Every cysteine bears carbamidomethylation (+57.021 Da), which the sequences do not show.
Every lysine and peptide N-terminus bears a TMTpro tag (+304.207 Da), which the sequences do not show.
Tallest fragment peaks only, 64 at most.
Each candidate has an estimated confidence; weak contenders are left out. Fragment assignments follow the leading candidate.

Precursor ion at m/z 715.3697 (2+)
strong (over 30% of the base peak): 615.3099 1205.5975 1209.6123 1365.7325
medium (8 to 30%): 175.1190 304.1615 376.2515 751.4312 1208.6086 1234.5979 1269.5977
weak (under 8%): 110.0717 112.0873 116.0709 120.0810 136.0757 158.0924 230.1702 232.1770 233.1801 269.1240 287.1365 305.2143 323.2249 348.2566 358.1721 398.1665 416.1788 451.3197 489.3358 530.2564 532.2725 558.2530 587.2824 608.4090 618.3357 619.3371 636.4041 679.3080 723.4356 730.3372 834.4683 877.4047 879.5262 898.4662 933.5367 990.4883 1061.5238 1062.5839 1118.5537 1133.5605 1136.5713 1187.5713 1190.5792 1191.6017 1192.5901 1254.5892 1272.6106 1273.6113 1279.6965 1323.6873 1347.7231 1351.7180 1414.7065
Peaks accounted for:
615.3099	y5-CH4SO
304.1615	y2
175.1190	y1
751.4312	b4
376.2515	b1
489.3358	b2
834.4683	b5-CH4SO
990.4883	y8-CH4SO
679.3080	y5
1062.5839	b7-CH4SO
305.2143	intact tag
898.4662	b5
636.4041	b3
158.0924	y1-NH3
723.4356	a4
287.1365	y2-NH3
877.4047	y7-CH4SO
933.5367	b6-CH4SO
608.4090	a3
348.2566	a1
532.2725	y4
730.3372	y6-CH4SO
120.0810	imm(F)
112.0873	imm(R-NH3)
416.1788	y3-NH3
Interpretation: ALFDM[Oxidation]VEER
Posterior probability: 99%
Monoisotopic mass: 1428.7244 Da; Intensity explained: 34%; Bonds covered: 7 of 8; Protein: Cytosolic 5'-nucleotidase 1B (LOC103065373, A0A9F2NV87); Precursor neutral mass: 1428.725 Da

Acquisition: Species sampled: Python bivittatus. The sample: material: heart ventricle tissue; mixed: pooled feeding timepoints (TMT multiplex). The digest was prepared with trypsin. Instrument used: Q Exactive HF-X. Fragment peaks have been charge-reduced to 1+ wherever their charge could be determined.